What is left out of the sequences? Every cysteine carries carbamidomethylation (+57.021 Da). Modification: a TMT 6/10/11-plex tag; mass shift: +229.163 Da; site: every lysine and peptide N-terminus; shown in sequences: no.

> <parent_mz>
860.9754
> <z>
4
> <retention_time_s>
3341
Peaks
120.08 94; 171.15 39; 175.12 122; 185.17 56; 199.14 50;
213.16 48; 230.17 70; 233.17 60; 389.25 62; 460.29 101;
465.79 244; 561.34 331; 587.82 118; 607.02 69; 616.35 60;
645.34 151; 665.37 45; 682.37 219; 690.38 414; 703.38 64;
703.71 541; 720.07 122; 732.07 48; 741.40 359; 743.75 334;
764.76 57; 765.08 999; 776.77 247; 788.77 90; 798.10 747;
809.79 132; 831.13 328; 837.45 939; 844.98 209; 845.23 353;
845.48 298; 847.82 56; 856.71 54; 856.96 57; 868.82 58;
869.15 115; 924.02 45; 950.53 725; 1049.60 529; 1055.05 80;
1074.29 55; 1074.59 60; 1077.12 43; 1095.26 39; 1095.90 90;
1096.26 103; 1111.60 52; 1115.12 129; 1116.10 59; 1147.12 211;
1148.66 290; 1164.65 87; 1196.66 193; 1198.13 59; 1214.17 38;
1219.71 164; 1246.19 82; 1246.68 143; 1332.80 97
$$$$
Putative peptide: VKEDEDDKTVM[Oxidation]DLAVVLFETATLR
Probability: 0.99
Close rivals: none in contention
Modifications: oxidation on M11 | Molecular formula: C143[13C]12H257N32[15N]3O49S | Calculated mass: 3439.8729 Da | Precursor mass error: -0.1 ppm | Protein: Endoplasmin (Hsp90b1, Q66HD0) | Protein positions: 701-724 | Species: Rattus norvegicus | Observed mass: 3439.872 Da | Residues the ladder does not order: V1-D4, E5-D6, K8-V10, T22-L23
Peaks accounted for: immonium F (120.08) | internal VV-CO (171.15) | y1 (175.12) | internal VL-CO (185.17) | internal VV (199.14) | internal VL (213.16) | whole tag (230.17) | y3 (389.25) | y4 (460.29) | b4^2 (465.79) | y5 (561.34) | b6^2 (587.82) | b10^3 (616.35) | b7^2 (645.34) | b11^3 (665.37) | y6 (690.38) | b12^3 (703.71) | b13^3 (741.40) | b14^3 (765.08) | b15^3 (798.10) | b16^3 (831.13) | y7 (837.45) | precursor-CH4SO^4 (844.98) | precursor-CH4SO^4 13C (845.23) | precursor-CH4SO^4 13C2 (845.48) | precursor-NH3^4 (856.71) | precursor-NH3^4 13C (856.96) | b17^3 (868.82) | b17^3 13C (869.15) | b10^2 (924.02) | y8 (950.53) | y9 (1049.60) | b12^2 (1055.05) | b13^2 (1111.60) | b14^2 (1147.12) | y10 (1148.66) | b15^2 (1196.66) | y11 (1219.71) | b16^2 (1246.19) | b16^2 13C (1246.68) | y12 (1332.80)

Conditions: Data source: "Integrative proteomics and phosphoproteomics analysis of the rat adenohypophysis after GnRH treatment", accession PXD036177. Source organism: Rattus norvegicus. Sample conditions: material: adenohypophysis; multiplexed conditions: negative control and GnRH (gonadorelin) treated. Cleavage enzyme: trypsin. Instrument = Q Exactive HF; fragmentation = HCD.